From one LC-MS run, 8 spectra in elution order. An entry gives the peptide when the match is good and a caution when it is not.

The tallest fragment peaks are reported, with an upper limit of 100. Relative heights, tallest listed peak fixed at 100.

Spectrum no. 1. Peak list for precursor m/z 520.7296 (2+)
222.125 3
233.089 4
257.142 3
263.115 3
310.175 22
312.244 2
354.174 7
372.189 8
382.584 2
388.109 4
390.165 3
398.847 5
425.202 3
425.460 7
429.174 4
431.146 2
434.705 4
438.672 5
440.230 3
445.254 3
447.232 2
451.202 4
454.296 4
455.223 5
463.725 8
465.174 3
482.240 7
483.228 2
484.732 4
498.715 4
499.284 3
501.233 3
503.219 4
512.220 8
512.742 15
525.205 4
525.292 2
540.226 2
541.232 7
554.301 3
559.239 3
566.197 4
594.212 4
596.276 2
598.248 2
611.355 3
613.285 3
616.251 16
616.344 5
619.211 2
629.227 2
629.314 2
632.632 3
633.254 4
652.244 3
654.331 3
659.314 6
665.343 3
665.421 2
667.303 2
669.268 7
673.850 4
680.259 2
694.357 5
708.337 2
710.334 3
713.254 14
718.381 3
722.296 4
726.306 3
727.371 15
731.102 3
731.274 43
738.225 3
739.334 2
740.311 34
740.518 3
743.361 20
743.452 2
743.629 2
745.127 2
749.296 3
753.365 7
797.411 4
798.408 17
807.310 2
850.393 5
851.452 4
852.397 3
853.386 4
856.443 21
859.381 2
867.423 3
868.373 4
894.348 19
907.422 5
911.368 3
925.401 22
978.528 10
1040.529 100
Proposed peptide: N(deam)GKAEDN(deam)YK (0.99)
Peak labels:
310.175,y2
425.202,y3
540.226,y4
669.268,y5
740.311,y6
434.705,y7^2+
372.189,b4
501.233,b5
616.251,b6
731.274,b7
894.348,b8
652.244,y5-NH3
722.296,y6-H2O
850.393,y7-H2O
907.422,y8-H2O
354.174,b4-H2O
483.228,b5-H2O
598.248,b6-H2O
438.672,b8-H2O^2+
512.220,prec-NH3^2+

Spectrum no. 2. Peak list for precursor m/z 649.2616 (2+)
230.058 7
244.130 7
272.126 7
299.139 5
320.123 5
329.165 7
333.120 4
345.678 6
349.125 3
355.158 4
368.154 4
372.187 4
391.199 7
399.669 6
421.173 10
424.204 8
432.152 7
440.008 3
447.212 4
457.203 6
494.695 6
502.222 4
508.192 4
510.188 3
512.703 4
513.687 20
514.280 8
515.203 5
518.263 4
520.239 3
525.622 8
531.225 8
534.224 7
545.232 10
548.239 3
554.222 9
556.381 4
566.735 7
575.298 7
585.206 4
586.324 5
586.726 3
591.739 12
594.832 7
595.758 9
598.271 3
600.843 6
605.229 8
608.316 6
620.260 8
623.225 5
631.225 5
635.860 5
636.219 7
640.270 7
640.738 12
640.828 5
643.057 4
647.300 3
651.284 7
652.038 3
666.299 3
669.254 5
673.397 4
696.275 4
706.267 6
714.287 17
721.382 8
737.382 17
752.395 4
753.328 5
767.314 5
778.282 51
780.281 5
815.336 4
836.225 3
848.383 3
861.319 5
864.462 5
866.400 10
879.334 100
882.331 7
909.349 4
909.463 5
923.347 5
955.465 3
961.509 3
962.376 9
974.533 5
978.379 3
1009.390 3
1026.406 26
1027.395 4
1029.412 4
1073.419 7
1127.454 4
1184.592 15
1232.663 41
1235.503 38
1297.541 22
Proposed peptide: GDVFTC(cam)SVM(ox)HE (0.98)
Peak labels:
432.152,y3
531.225,y4
778.282,y6
879.334,y7
1026.406,y8
272.126,b3
520.239,b5
767.314,b7
368.154,y3-CH4SO
714.287,y6-CH4SO
815.336,y7-CH4SO
861.319,y7-H2O
502.222,b5-H2O
566.735,b10-H2O^2+
244.130,a3
640.270,prec-H2O^2+
640.738,prec-NH3^2+

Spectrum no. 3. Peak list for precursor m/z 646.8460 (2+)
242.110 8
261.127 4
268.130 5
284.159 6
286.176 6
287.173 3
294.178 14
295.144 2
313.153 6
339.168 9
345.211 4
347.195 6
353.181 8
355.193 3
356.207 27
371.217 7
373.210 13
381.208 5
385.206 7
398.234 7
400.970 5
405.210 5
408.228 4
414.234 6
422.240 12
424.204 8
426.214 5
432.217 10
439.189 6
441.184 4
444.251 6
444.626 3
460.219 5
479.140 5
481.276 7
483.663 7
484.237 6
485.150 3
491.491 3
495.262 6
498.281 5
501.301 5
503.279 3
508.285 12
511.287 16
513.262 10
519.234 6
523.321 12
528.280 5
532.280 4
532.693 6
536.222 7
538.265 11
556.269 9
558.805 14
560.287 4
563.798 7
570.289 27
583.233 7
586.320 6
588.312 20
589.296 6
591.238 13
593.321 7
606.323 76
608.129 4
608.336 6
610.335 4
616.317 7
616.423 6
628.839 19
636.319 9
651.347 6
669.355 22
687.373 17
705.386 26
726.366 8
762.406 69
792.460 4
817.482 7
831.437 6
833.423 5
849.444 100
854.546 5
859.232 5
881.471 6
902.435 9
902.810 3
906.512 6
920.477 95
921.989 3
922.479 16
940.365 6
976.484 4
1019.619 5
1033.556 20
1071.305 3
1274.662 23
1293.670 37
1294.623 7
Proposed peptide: ASTLASGVPSQFK (0.75)
Peak labels:
294.178,y2
422.240,y3
606.323,y5
705.386,y6
762.406,y7
849.444,y8
920.477,y9
1033.556,y10
373.210,b4
444.251,b5
687.373,b8
405.210,y3-NH3
588.312,y5-H2O
589.296,y5-NH3
831.437,y8-H2O
508.285,y10-H2O^2+
558.805,y11-H2O^2+
242.110,b3-H2O
355.193,b4-H2O
513.262,b6-H2O
570.289,b7-H2O
669.355,b8-H2O
345.211,a4
284.159,VPS internal
286.176,TLA internal
460.219,PSQF internal

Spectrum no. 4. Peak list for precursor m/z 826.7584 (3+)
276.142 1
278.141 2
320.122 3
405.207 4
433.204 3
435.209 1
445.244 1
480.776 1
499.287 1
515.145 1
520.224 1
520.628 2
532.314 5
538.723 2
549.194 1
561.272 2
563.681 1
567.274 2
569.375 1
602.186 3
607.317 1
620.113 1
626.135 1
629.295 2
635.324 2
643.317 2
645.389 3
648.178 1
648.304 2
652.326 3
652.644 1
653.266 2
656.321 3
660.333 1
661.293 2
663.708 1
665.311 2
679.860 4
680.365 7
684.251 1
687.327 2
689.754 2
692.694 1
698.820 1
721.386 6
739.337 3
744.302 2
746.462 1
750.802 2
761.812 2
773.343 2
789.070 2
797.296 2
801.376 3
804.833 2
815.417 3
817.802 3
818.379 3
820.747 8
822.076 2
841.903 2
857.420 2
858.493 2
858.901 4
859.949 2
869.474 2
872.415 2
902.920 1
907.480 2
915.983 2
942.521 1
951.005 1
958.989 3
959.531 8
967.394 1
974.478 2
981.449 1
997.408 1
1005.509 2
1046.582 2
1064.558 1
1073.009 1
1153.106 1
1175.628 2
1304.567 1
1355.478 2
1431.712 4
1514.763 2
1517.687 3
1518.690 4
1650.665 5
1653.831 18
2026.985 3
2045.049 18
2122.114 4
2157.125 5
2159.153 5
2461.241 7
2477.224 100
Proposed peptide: N(deam)GFIQSLKDDPSQSTNVLGEAKK with an M+1 precursor (0.85)
Peak labels:
532.314,y5
645.389,y6
858.493,y8
1046.582,y10
679.860,y13^2+
958.989,y18^2+
2045.049,y19
1153.106,y21^2+
320.122,b3
433.204,b4
561.272,b5
648.304,b6
445.244,b8^2+
1518.690,b14
942.521,y9-NH3
643.317,b12-H2O^2+
801.376,b15-H2O^2+
858.901,b16-NH3^2+
820.747,prec-NH3^3+
680.365,y13^2+ isotope

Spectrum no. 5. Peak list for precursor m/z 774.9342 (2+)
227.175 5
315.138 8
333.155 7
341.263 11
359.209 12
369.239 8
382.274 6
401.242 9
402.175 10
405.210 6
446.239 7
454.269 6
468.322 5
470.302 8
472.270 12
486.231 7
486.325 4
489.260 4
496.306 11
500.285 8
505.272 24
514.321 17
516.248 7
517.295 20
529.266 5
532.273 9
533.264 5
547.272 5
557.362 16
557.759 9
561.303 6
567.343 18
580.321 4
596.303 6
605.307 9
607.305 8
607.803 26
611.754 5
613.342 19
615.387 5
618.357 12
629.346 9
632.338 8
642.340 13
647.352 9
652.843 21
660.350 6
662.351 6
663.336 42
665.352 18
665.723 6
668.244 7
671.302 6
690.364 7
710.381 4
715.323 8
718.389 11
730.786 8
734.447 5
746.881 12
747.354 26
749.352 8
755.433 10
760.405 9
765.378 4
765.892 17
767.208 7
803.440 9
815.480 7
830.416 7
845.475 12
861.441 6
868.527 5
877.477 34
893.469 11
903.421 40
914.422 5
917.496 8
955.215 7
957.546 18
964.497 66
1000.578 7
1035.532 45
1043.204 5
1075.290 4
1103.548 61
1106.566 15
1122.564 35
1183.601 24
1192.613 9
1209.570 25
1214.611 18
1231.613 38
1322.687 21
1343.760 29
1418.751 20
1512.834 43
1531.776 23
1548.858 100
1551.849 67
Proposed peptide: LLISSASTLASGVSSR (0.75)
Peak labels:
505.272,y5
663.336,y7
877.477,y9
964.497,y10
1035.532,y11
1122.564,y12
605.307,y13^2+
1322.687,y14
718.389,y15^2+
227.175,b2
514.321,b5
957.546,b10
596.303,y13-H2O^2+
652.843,y14-H2O^2+
1418.751,y15-NH3
496.306,b5-H2O
567.343,b6-H2O
755.433,b8-H2O
868.527,b9-H2O
486.325,a5
1548.858,prec

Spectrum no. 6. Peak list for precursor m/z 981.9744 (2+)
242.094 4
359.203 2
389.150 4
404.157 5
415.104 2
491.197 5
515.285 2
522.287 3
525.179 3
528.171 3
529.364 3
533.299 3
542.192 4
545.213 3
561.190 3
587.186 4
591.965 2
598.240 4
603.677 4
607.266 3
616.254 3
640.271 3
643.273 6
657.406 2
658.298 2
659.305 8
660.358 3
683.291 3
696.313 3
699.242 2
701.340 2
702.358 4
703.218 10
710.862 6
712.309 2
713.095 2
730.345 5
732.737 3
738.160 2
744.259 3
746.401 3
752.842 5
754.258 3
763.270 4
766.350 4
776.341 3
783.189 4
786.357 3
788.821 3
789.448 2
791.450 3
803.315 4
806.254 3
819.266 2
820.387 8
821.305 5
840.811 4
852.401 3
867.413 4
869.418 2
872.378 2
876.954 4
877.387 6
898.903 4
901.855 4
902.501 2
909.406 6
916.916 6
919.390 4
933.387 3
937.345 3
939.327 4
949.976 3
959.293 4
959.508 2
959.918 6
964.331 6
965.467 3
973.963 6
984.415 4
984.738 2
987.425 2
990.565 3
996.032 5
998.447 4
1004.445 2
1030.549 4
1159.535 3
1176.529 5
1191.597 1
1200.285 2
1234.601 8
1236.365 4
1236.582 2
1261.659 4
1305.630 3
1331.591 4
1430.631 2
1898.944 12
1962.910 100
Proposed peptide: no reliable match

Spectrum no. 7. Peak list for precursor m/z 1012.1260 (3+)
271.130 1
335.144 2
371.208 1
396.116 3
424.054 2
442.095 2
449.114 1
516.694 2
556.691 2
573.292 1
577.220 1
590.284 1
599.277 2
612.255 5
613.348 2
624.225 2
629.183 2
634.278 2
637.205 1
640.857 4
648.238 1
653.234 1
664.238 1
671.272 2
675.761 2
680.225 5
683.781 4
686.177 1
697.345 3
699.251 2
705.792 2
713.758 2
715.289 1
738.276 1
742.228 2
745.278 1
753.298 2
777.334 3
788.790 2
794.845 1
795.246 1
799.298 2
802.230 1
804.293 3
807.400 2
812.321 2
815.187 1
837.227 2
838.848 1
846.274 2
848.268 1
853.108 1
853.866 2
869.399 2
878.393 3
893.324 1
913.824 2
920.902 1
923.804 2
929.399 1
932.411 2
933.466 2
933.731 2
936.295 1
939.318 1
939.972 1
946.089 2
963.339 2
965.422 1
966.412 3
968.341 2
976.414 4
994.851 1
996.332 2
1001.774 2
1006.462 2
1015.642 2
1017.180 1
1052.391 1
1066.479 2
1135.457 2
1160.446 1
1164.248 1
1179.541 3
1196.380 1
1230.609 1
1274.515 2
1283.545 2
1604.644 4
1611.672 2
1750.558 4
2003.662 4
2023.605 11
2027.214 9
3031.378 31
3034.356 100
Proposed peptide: TPQN(deam)SADC(cam)TYNLSSTLTLTSTQYN(deam)SHK (0.20); alternatively TPQNSADC(cam)TYN(deam)LSSTLTLTSTQYN(deam)SHK (0.15); alternatively TPQNSADC(cam)TYNLSSTLTLTSTQ(deam)YNSHK with an M+1 precursor (0.10); alternatively TPQN(deam)SADC(cam)TYNLSSTLTLTSTQ(deam)YNSHK (0.10)
Peak labels for the leading candidate:
371.208,y3
777.334,y6
878.393,y7
965.422,y8
1066.479,y9
1179.541,y10
590.284,y10^2+
697.345,y12^2+
946.089,y25^3+
715.289,b7
939.972,y17-NH3^2+
1006.462,prec-NH3^3+
3034.356,prec

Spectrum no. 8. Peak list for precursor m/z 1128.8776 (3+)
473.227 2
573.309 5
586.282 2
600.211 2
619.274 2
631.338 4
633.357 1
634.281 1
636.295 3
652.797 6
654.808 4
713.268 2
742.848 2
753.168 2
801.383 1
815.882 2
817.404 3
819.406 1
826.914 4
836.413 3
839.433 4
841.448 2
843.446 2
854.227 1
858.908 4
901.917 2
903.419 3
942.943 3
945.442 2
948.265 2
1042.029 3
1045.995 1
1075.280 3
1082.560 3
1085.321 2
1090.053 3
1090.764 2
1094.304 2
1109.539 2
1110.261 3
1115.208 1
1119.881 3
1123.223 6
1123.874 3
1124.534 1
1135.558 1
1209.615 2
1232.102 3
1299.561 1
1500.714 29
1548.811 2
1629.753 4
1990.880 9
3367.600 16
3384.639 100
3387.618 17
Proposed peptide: QSSGLYSLSSVVSVTSSSQPVTC(triox)NVAHPATNTK (0.35)
Peak labels:
631.338,y6
839.433,y8
652.797,y12^2+
1500.714,y14
901.917,y17^2+
945.442,y18^2+
1990.880,y19
473.227,b5
636.295,b6
836.413,b8
1109.539,b11
619.274,b6-NH3

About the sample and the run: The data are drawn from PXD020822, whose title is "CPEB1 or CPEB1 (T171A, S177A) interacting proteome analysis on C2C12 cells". The sample material stems from Mus musculus. The study asks whether the RNA-binding protein CPEB1 interacts with the translation machinery and whether this depends on its phosphorylation. C2C12 myoblasts were transfected with mVenus-tagged wild-type CPEB1 or a phospho-dead mutant (T171A, S177A). Lysates were immunoprecipitated with an mVenus antibody or control IgG, and the precipitates were analysed by mass spectrometry to identify interacting proteins. Recorded for this sample: strain: C2C12; material: myoblast cells; treatment: mVenus antibody immunoprecipitation; time: 48 hours after transfection; medium: DMEM with 10% fetal bovine serum. Enzyme: trypsin. MS instrument: timsTOF Pro.